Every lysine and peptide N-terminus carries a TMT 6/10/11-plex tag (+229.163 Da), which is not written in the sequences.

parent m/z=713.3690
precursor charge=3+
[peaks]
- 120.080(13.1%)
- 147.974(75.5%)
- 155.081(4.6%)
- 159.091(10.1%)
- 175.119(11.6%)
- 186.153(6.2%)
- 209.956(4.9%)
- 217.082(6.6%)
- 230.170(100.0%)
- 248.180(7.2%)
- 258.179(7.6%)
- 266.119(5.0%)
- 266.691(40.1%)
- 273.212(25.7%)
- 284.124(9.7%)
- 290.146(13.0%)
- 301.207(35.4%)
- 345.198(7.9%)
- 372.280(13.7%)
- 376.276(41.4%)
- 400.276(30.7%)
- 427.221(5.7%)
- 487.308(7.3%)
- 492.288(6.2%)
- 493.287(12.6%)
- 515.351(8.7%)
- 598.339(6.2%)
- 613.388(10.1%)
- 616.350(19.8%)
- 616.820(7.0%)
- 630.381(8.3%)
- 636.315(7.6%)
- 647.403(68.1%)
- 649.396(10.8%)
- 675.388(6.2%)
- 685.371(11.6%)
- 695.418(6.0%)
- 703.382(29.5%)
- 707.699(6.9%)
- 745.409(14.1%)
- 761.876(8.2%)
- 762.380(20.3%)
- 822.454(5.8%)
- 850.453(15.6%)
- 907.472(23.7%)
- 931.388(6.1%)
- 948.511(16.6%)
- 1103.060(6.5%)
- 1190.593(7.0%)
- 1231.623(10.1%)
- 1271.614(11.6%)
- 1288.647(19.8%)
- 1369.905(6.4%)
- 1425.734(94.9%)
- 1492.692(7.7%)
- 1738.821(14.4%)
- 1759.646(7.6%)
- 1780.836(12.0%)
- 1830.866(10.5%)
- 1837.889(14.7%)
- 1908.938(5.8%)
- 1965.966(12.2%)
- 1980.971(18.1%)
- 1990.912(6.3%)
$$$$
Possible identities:
1) AVSESFGPGEWDDRK | 0.99
Elemental formula: C89[13C]8H146N22[15N]2O30
Theoretical neutral mass: 2137.0846 Da
Error: +0.3 ppm
Share of listed intensity explained: 63%
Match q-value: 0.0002
Organism: Canis lupus
Neutral mass: 2137.085 Da
Order not shown by the fragments: P8-E10, W11-D12
Identified fragments:
mz,ion
120.080,Imm-F
155.081,int. GP
159.091,Imm-W
217.082,int. SE
230.170,cleaved tag
258.179,y2-17^2
266.691,y2^2
273.212,a1
284.124,int. PGE
301.207,b1
372.280,a2
376.276,y1
400.276,b2
487.308,b3
515.351,y2-17
598.339,b4-18
616.350,b4
630.381,y3-17
636.315,y9-17^2
647.403,y3
675.388,a5
685.371,b5-18
703.382,b5
707.699,p-17^3
745.409,y4-17
761.876,y11^2
822.454,a6
850.453,b6
907.472,b7
948.511,y5
1190.593,b10
1231.623,y8
1271.614,y9-17
1288.647,y9
1738.821,y13
1837.889,y14

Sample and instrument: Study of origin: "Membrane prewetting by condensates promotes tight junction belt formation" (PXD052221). The sample was prepared from Canis lupus familiaris. Cleaved with trypsin. The mass spectrometer was Orbitrap Fusion Lumos.